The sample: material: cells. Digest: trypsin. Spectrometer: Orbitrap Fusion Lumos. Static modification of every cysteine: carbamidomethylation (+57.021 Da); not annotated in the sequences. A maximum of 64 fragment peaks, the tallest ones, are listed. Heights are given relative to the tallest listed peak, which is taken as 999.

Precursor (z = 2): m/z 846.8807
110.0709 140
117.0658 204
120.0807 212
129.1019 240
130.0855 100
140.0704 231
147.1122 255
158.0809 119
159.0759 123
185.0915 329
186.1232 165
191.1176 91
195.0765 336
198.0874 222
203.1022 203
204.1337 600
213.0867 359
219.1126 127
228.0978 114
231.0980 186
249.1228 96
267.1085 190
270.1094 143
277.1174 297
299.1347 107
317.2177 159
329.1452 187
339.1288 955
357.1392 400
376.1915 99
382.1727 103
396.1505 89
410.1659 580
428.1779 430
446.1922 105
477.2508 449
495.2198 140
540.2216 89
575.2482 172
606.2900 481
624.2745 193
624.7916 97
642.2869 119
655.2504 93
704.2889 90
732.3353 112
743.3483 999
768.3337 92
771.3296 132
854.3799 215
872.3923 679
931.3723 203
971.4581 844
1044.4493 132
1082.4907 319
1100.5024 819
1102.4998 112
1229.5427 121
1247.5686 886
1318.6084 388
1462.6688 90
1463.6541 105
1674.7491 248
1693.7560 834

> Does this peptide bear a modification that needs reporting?
None to report.

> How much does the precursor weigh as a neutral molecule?
It is 1691.747 Da, since (m/z − 1.00728) × 2 gives that value.

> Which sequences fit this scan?
ETGSAFEVEHECLGK
Conf.: very strong, 99%

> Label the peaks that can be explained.
147.1122,y1+
204.1337,y2+
317.2177,y3+
477.2508,y4+
606.2900,y5+
743.3483,y6+
872.3923,y7+
971.4581,y8+
1100.5024,y9+
1247.5686,y10+
1318.6084,y11+
1462.6688,y13+
231.0980,b2+
446.1922,b5+
129.1019,y1-H2O+
130.0855,y1-NH3+
186.1232,y2-H2O+
854.3799,y7-H2O+
1082.4907,y9-H2O+
213.0867,b2-H2O+
270.1094,b3-H2O+
357.1392,b4-H2O+
428.1779,b5-H2O+
575.2482,b6-H2O+
704.2889,b7-H2O+
203.1022,a2+
159.0759,int TG
191.1176,int AF-CO
219.1126,int AF
249.1228,int FE-CO
267.1085,int EH
277.1174,int FE
396.1505,int EHE
495.2198,int EVEH
540.2216,int HECL
110.0709,Imm-H
120.0807,Imm-F

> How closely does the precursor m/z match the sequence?
Theoretical m/z = 846.8803, thus error = +0.4 ppm.

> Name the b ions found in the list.
b2 and b5.

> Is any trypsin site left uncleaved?
None.